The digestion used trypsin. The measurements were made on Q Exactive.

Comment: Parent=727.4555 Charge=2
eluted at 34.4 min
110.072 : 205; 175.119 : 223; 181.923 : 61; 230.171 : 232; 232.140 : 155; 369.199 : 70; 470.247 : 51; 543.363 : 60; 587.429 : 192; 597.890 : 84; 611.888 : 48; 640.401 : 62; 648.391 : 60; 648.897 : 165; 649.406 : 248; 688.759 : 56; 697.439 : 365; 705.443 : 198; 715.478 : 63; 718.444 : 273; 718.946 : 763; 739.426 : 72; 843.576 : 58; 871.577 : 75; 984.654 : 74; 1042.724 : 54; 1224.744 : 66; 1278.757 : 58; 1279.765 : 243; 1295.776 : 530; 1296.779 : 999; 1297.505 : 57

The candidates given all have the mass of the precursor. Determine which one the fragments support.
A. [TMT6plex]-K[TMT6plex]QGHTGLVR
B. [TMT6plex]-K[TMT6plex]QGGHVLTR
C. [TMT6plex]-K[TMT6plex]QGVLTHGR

Selected: C, [TMT6plex]-K[TMT6plex]QGVLTHGR. Totals of matched b and y ions: 6 for A, 6 for B and 12 for C.

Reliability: near certain
Ions assigned: 175.119 y1; 232.140 y2; 369.199 y3; 470.247 y4; 739.426 y7; 587.429 b1; 715.478 b2; 871.577 b4; 984.654 b5; 543.363 b6++; 611.888 b7++; 640.401 b8++; 718.444 p-H2O++; 718.946 p-NH3++; 110.072 imm. H; 230.171 tag ion